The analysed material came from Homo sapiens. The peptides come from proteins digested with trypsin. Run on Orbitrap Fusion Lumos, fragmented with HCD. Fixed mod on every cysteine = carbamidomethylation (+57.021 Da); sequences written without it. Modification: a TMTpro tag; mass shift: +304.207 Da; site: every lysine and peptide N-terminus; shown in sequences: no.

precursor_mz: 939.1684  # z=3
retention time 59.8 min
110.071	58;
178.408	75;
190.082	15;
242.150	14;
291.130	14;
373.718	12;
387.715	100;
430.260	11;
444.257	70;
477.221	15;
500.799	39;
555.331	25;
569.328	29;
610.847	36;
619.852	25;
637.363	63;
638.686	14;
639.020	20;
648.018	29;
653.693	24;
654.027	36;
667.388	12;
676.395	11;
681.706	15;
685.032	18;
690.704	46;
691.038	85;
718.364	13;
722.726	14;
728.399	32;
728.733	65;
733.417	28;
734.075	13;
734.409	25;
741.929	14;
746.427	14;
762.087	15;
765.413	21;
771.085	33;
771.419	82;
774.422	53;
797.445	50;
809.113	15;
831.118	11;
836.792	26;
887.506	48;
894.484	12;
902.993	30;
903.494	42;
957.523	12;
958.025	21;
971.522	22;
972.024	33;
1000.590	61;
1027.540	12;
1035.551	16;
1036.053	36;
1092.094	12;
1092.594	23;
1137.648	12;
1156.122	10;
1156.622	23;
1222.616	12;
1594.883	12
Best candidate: GFQHLLHTLNQPNHQLQLTTGN
Match probability: 0.99
Close rivals: none
Modified residues: only the fixed ones | Matched intensity: 57% | Bond coverage: 16 of 21 | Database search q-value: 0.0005 | Protein: Alpha-1-antiproteinase (SERPINA1, P34955) | Residues: 117-138 | Cleavage: one end was not made by the enzyme | Stretches of unproven order: G1-Q3, P12-N13, L18-T19, G21-N22
Labelled peaks:
imm(H)	110.071
y2	190.082
int. QL	242.150
y3	291.130
b4++	387.715
b5++	444.257
int. QPNH	477.221
b6++	500.799
b7++	569.328
b8-H2O++	610.847
b8++	619.852
b3	637.363
b9-H2O++	667.388
b9++	676.395
int. PNHQLQ	718.364
y7-H2O	728.399
b10++	733.417
a4	746.427
b4	774.422
b11++	797.445
b5	887.506
b13-NH3++	894.484
b13++	902.993
b13++ 13C	903.494
b14++	971.522
b14++ 13C	972.024
b6	1000.590
b15++	1035.551
b15++ 13C	1036.053
b16++	1092.094
b16++ 13C	1092.594
b7	1137.648
b17++	1156.122
b17++ 13C	1156.622
y11	1222.616